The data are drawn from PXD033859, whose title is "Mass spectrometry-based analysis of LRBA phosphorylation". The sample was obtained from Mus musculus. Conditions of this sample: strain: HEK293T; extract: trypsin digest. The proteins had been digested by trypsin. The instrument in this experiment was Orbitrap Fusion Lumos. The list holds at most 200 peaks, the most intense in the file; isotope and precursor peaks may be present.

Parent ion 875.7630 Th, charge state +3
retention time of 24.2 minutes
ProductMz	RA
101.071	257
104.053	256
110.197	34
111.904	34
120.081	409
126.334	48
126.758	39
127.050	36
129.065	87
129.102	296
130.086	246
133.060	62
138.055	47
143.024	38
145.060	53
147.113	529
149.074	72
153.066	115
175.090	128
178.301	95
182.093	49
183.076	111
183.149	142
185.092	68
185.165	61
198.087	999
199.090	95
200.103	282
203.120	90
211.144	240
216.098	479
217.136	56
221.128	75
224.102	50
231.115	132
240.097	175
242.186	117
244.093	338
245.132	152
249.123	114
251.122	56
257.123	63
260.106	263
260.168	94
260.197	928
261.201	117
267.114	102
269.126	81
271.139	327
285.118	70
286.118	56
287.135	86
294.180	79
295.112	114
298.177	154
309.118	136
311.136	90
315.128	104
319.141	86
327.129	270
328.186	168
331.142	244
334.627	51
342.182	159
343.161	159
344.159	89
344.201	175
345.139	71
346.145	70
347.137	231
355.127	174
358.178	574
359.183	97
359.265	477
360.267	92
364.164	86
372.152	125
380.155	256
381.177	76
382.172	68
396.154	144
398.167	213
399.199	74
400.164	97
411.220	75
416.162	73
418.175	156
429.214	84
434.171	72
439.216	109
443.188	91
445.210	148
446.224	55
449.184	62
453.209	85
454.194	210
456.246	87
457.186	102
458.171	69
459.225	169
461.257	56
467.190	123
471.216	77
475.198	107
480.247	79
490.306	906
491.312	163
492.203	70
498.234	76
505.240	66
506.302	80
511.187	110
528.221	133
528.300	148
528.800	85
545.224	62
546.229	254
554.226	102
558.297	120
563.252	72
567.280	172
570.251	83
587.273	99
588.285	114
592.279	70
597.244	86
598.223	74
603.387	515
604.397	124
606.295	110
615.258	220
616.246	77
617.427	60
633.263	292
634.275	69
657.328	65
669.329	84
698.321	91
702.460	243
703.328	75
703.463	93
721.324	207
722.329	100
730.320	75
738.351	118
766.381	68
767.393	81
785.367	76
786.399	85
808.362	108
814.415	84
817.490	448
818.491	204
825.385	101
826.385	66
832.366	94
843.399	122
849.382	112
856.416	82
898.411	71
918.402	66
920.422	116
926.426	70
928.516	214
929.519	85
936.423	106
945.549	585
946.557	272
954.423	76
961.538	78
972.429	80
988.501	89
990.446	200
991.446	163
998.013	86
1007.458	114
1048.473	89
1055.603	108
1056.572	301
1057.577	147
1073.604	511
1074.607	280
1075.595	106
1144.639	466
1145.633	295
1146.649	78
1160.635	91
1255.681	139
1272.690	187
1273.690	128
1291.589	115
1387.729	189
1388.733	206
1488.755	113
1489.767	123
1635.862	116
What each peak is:
- y1 +K, 147.113
- y2 +L, 260.197
- y3 +V, 359.265
- y4 +M, 490.306
- y5 +I, 603.387
- y6 +V, 702.460
- y7 +D, 817.490
- y8 +Q, 945.549
- y9 +Q, 1073.604
- y10 +A, 1144.639
- y11 +Q, 1272.690
- y12 +D, 1387.729
- y13 +T, 1488.755
- y14 +F, 1635.862
- b2 +GS, 145.060
- b3 +A, 216.098
- b4 +M, 347.137
- b5 +Q, 475.198
- b6 +A, 546.229
- b7 +S, 633.263
- b8 +P, 730.320
- b9 +L, 843.399
- b10 +M(+15.99), 990.446
- y1-H2O, 129.102
- y1-NH3, 130.086
- y2-H2O, 242.186
- y8-NH3, 928.516
- y9-H2O, 1055.603
- y9-NH3, 1056.572
- y9-H2O++, 528.300
- y11-NH3, 1255.681
- y17-NH3++, 988.501
- b2-H2O, 127.050
- b3-H2O, 198.087
- b5-H2O, 457.186
- b5-NH3, 458.171
- b6-H2O, 528.221
- b7-H2O, 615.258
- b7-NH3, 616.246
- b9-H2O, 825.385
- b10-H2O, 972.429
- a4, 319.141
- internal PL-CO, 183.149
- internal SP, 185.092
- internal QA, 200.103
- internal MV-CO, 203.120
- internal PL, 211.144
- internal IM-CO, 217.136
- internal FT-CO, 221.128
- internal MV, 231.115
- internal DQ, 244.093
- internal IM, 245.132
- internal FT, 249.123
- internal QQ, 257.123
- internal MQ, 260.106
- internal M(+15.99)F-CO, 267.114
- internal QAS-H2O, 269.126
- internal QAS, 287.135
- internal M(+15.99)F, 295.112
- internal SPL, 298.177
- internal DQA, 315.128
- internal TDQ-H2O, 327.129
- internal DVI, 328.186
- internal AMQ, 331.142
- internal QDV, 343.161
- internal VIM, 344.201
- internal TDQ, 345.139
- internal PLM(+15.99), 358.178
- internal QQD, 372.152
- internal SAMQ, 418.175
- internal DQAQ, 443.188
- internal SPLM(+15.99), 445.210
- internal QDVI, 456.246
- internal DVIM, 459.225
- internal M(+15.99)FTD, 511.187
- internal PLM(+15.99)FT, 606.295
- internal PLM(+15.99)FTD, 721.324
- imm. Q, 101.071
- imm. M, 104.053
- imm. F, 120.081
- b3-H2O iso1, 199.090
- y2 iso1, 261.201
- internal PLM(+15.99) iso1, 359.183
- y3 iso1, 360.267
- y4 iso1, 491.312
- y9-H2O++ iso1, 528.800
- y6 iso1, 703.463
- internal PLM(+15.99)FTD iso1, 722.329
- y7 iso1, 818.491
- b9-H2O iso1, 826.385
- y8-NH3 iso1, 929.519
- y8 iso1, 946.557
- b10 iso1, 991.446
- y9-NH3 iso1, 1057.577
- y9 iso1, 1074.607
- y10 iso1, 1145.633
- y11 iso1, 1273.690
- y12 iso1, 1388.733
- y13 iso1, 1489.767
Best candidate: GSAMQASPLM(+15.99)FTDQAQQDVIMVLK - near certain, 99%
Modified residues: oxidation on M10
Formula: C112H185N29O37S3
Matched intensity: 70%
Cleavages seen: 22 of 23
From protein: Lipopolysaccharide-responsive and beige-like anchor protein (Lrba, Q9ESE1)
Position in protein: 2483-2506
Order not fixed by the main ion series: G1-S2